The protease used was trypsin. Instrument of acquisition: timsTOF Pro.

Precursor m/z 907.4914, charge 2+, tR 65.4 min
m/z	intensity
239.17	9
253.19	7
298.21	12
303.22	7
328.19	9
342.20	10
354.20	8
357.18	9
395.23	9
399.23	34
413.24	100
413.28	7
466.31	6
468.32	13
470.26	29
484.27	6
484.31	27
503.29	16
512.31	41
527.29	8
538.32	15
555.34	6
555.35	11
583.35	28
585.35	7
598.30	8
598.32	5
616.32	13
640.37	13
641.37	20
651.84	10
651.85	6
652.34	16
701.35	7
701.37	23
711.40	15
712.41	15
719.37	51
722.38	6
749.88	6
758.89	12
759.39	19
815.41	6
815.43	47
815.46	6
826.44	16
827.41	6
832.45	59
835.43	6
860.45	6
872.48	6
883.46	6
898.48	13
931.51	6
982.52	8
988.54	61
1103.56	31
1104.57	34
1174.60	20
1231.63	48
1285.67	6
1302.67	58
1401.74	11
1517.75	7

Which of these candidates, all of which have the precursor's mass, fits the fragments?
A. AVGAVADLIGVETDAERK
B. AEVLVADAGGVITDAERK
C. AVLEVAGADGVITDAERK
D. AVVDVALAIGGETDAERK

Pick C, AVLEVAGADGVITDAERK. Per candidate, the matched b and y ions number 3 for A, 18 for B, 21 for C and 4 for D.

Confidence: very high
What each peak is:
ion	m/z
y2	303.22
int VLE	342.20
int EVAG	357.18
b4-H2O	395.23
b4	413.24
a5	484.31
y4	503.29
b5	512.31
a6	555.35
b6	583.35
y12^2	616.32
b7	640.37
y13^2	651.84
y13^2 13C	652.34
y6-H2O	701.35
y14^2	701.37
b8	711.40
y6	719.37
y7-NH3	815.43
b9	826.44
y7	832.45
b10	883.46
precursor-H2O^2	898.48
b11	982.52
y9	988.54
y10	1103.56
y10 13C	1104.57
y11	1174.60
y12	1231.63
y13	1302.67
y14	1401.74